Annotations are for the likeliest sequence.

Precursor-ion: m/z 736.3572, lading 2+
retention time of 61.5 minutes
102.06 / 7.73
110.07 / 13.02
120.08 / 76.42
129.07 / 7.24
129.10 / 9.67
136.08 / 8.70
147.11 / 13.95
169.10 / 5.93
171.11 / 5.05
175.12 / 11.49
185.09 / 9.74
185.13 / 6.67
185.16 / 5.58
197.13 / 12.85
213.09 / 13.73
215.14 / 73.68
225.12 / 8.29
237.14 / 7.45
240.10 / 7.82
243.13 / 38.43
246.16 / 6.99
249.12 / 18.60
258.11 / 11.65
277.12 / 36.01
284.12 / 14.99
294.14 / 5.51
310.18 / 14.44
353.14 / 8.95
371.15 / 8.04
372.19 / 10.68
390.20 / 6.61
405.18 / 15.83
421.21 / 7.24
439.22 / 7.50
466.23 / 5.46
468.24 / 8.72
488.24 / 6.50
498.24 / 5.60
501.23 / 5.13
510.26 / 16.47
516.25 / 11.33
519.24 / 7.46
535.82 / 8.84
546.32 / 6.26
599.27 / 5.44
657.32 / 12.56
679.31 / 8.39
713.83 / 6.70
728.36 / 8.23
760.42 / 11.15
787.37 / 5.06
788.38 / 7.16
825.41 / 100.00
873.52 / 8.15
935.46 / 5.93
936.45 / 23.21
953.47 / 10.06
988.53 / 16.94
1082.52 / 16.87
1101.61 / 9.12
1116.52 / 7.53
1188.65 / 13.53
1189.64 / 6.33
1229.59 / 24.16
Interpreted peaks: a1 = 102.06 | immonium F = 120.08 | y1-H2O = 129.10 | immonium Y = 136.08 | y1 = 147.11 | internal PA = 169.10 | a2 = 215.14 | b2-H2O = 225.12 | internal EQ-H2O = 240.10 | b2 = 243.13 | internal FE-CO = 249.12 | internal EQ = 258.11 | internal FE = 277.12 | y2 = 310.18 | b3-H2O = 372.19 | b3 = 390.20 | internal FEQ = 405.18 | y3-H2O = 421.21 | y3 = 439.22 | y8-H2O²⁺ = 468.24 | b4-H2O = 501.23 | y4 = 510.26 | internal PAFAE = 516.25 | b4 = 519.24 | y5 = 657.32 | internal PAFAEY = 679.31 | y6 = 728.36 | y7 = 825.41 | y8-H2O = 935.46 | y8-NH3 = 936.45 | y8 = 953.47 | y9 = 1082.52 | y10 = 1229.59
Candidates: {"EIFEQPAFAEYK": 0.99}
Modified residues: none
Formula: C70H98N14O21
Monoisotopic mass: 1470.7031 Da
Intensity explained: 70%
Backbone bonds with an ion: 10 of 11
Protein: Choline dehydrogenase (Pden_1896, A1B397)
Taxon: Paracoccus denitrificans

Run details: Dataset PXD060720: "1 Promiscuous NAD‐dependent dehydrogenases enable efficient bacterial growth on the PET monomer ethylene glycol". Sample from Paracoccus denitrificans SD1. Conditions of this sample: material: cells. Proteins were digested with trypsin. Mass spectrometer: Orbitrap Exploris 480. Fragmentation method: HCD.